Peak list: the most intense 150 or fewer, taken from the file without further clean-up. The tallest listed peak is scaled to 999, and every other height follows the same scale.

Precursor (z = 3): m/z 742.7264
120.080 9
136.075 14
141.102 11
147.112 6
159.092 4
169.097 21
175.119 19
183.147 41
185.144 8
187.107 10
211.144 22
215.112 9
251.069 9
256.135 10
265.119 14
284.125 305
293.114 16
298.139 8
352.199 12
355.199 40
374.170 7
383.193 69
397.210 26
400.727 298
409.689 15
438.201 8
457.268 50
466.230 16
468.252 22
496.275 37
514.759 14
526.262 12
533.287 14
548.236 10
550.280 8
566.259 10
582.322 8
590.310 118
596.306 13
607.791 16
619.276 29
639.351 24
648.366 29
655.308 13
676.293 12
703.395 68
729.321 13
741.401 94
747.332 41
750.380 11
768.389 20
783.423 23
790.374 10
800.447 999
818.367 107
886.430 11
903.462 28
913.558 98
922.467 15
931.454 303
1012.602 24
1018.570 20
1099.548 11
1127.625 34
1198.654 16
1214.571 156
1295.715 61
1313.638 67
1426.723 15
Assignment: YEGPTAGAALPADVLPLGNMIR
Conf.: almost certain
Matched intensity: 85%
Cleavages seen: 16 of 21
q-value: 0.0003
Peak labels:
- 175.12: y1+
- 533.29: y4+
- 590.31: y5+
- 703.40: y6+
- 352.20: y6++
- 800.45: y7+
- 400.73: y7++
- 457.27: y8++
- 1012.60: y9+
- 1127.63: y10+
- 1198.65: y11+
- 1295.72: y12+
- 648.37: y12++
- 293.11: b2+
- 548.24: b5+
- 619.28: b6+
- 676.29: b7+
- 747.33: b8+
- 818.37: b9+
- 931.45: b10+
- 1099.55: b12+
- 1214.57: b13+
- 1313.64: b14+
- 1426.72: b15+
- 783.42: y7-NH3+
- 639.35: y12-H2O++
- 729.32: b8-H2O+
- 265.12: a2+
- 790.37: a9+
- 903.46: a10+
- 141.10: int. PA-CO
- 169.10: int. PA
- 183.15: int. LP-CO
- 211.14: int. LP
- 284.13: int. EGP
- 383.19: int. PADV
- 397.21: int. LPAD
- 496.28: int. PADVL
- 136.08: immonium Y

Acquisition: Species of origin: Heligmosomoides polygyrus bakeri. L4 larvae collected 6 days post infection, cultured in vitro by sex; excretory-secretory proteins trypsin digested; LC-MS/MS on LTQ Orbitrap Elite (HCD); Mascot search against NCBInr Nematoda. Enzyme: trypsin. For these measurements the instrument was LTQ Orbitrap Elite.